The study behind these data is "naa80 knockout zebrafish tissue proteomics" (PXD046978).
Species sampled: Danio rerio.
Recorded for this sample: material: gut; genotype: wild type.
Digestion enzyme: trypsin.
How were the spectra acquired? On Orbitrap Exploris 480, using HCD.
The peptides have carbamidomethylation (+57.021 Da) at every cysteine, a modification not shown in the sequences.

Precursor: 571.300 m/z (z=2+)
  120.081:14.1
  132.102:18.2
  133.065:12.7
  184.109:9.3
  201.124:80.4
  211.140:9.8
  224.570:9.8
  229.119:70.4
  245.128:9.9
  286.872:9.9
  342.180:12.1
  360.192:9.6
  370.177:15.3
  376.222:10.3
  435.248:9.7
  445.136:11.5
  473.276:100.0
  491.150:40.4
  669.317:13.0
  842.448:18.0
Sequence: DLAPGTNPPFL
Estimated probability: 99%
Modified residues: none | Monoisotopic mass: 1140.5815 Da | Share of listed intensity explained: 71% | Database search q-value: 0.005 | From protein: Chloride intracellular channel protein (clic2, Q6DGV0) | Organism: Danio rerio | Observed mass: 1140.585 Da | Peptide ends: one end was not made by the enzyme | Order not shown by the fragments: D1-L2, P4-N7, P9-F10
Peak assignments:
mz,ion
473.276,y4
201.124,a2
229.119,b2
132.102,y1
842.448,y8
120.081,immonium F
669.317,b7
342.180,internal-PPF
376.222,y3
245.128,internal-PF